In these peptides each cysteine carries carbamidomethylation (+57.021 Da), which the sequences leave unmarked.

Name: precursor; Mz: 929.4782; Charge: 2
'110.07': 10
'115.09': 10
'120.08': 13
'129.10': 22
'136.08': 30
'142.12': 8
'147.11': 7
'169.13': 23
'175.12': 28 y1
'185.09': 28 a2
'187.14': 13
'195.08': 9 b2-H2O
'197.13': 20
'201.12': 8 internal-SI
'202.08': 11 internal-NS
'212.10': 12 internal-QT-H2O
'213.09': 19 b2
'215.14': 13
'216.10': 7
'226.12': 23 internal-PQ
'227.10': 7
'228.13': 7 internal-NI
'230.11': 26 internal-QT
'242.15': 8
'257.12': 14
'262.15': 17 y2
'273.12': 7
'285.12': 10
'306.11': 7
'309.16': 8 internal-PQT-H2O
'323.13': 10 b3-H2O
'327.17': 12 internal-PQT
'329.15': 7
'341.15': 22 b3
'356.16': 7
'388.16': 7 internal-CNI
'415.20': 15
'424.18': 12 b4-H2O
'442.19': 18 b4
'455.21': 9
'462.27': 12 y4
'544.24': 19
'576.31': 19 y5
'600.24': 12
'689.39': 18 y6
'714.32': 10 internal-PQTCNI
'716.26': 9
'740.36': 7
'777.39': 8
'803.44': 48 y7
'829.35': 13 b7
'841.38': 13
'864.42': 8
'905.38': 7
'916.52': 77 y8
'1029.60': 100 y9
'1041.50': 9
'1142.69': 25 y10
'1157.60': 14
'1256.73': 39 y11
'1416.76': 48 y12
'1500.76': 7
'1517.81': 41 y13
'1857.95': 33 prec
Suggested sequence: DPQTCNIILNLNSISR (prob. 99%)
PTMs: only the fixed ones
Chemical formula: C77H132N24O27S
Cleavages seen: 13 of 15
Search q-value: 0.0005
Order not shown by the fragments: D1-P2, S13-I14

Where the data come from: Organisms in this study: Spodoptera frugiperda and Trichoplusia ni. For digestion, trypsin was used. Processing: isotope clusters collapsed and converted to charge 1; other peaks left as measured.